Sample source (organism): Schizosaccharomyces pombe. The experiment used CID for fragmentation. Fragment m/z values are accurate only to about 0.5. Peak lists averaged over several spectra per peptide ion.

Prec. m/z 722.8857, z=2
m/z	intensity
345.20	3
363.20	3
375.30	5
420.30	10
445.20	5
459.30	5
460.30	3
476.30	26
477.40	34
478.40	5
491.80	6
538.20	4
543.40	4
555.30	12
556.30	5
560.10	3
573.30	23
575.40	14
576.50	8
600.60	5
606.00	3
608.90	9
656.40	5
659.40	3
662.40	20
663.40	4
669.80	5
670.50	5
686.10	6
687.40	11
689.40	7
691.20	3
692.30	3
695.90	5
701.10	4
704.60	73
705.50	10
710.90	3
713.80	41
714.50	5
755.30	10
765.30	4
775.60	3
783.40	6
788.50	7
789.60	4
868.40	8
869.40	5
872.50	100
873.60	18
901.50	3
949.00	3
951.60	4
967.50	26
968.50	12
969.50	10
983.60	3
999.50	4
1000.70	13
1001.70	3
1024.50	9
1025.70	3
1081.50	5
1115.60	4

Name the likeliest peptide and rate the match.
#1 LDTDQPLSVTSLR - high, 99%

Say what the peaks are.
375.30 (y3); 476.30 (y4); 575.40 (y5); 662.40 (y6); 775.60 (y7); 872.50 (y8); 1000.70 (y9); 1115.60 (y10); 608.90 (y11^2); 445.20 (b4); 573.30 (b5); 783.40 (b7); 459.30 (y4-17); 983.60 (y9-17); 555.30 (b5-18); 765.30 (b7-18); 713.80 (parent-18^2); 663.40 (y6+i); 873.60 (y8+i); 1001.70 (y9+i)